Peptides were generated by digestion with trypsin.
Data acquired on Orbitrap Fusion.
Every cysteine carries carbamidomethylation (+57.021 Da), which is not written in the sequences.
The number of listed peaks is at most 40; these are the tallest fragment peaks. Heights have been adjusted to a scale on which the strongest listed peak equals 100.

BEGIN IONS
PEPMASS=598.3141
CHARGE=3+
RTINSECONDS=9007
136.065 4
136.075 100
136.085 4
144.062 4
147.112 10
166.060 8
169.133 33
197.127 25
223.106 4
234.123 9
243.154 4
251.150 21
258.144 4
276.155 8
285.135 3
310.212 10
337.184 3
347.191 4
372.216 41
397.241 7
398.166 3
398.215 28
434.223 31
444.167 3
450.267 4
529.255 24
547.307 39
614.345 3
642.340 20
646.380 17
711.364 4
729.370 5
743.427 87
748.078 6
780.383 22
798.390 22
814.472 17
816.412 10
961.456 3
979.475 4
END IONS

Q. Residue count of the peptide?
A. It has 16 residues.

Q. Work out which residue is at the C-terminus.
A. It is lysine (K).

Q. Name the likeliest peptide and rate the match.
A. IHFMLSSYAPVISAEK - 0.99

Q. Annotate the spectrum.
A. y1 = 147.11, y2 = 276.16, y3 = 347.19, y4 = 434.22, y5 = 547.31, y6 = 646.38, y7 = 743.43, y7^2 = 372.22, y8 = 814.47, b2 = 251.15, b3 = 398.22, b4 = 529.26, b5 = 642.34, b6 = 729.37, b7 = 816.41, b8 = 979.48, y2-H2O = 258.14, b6-H2O = 711.36, b7-H2O = 798.39, b8-H2O = 961.46, a5 = 614.35, internal PV-CO = 169.13, internal PV = 197.13, internal HF = 285.14, internal PVI = 310.21, internal PVIS = 397.24, imm(Y) = 136.08

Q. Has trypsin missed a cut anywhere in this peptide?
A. It has none.

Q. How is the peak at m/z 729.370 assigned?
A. m/z 729.370, ion b6, the first 6 residues (IHFMLS), charge 1+.

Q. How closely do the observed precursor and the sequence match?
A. The error is -1.4 ppm, given a calculated m/z of 598.3149.